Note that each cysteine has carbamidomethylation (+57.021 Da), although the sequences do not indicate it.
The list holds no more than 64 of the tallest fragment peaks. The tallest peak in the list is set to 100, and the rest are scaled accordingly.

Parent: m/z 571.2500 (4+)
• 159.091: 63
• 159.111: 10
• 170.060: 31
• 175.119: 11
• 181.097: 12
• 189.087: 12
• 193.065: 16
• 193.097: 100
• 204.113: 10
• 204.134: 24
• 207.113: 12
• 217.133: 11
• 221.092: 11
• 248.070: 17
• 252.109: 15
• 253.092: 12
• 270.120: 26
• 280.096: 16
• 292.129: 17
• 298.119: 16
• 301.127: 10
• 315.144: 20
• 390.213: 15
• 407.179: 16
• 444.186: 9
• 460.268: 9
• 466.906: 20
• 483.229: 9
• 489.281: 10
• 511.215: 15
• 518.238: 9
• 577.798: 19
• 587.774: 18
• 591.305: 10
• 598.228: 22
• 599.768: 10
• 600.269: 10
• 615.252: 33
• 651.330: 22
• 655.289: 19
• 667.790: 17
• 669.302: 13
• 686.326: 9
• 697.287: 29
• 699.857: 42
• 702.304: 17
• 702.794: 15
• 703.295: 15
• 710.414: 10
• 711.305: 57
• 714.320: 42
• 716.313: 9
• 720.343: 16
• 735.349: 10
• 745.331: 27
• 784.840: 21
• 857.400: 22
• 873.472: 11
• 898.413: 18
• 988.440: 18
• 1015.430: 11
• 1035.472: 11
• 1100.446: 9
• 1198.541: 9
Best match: WQEGNVFSCSVMHEALHNH (0.99)
PTMs: only the fixed ones
Molecular formula: C98H140N30O30S2
Mass error: -3.7 ppm
Matched intensity: 46%
From protein: Immunoglobulin heavy constant gamma 4 (IGHG4, P01861)
Organism: Homo sapiens
Order taken from the database: W1-Q2, G4-N5, S10-V11, A15-L16, N18-H19
What each peak is:
159.091  imm(W)
248.070  int. SC
252.109  y2-H2O
253.092  y2-NH3
270.120  y2
298.119  b2-NH3
315.144  b2
407.179  y3
444.186  b3
587.774  y10^2+
591.305  y5
598.228  b5-NH3
615.252  b5
667.790  y11^2+
686.326  a6
697.287  b6-NH3
702.304  y12-H2O^2+
702.794  y12-NH3^2+
703.295  y12-NH3^2+ M+1
711.305  y12^2+
714.320  b6
720.343  y6
784.840  y13^2+
857.400  y7
988.440  y8

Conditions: Sample source (organism): Homo sapiens. Sample conditions: material: serum antibodies; extract: desmoglein affinity-purified (bound) fraction; method: LC-MS/MS, Q Exactive Plus. Fragmentation: HCD.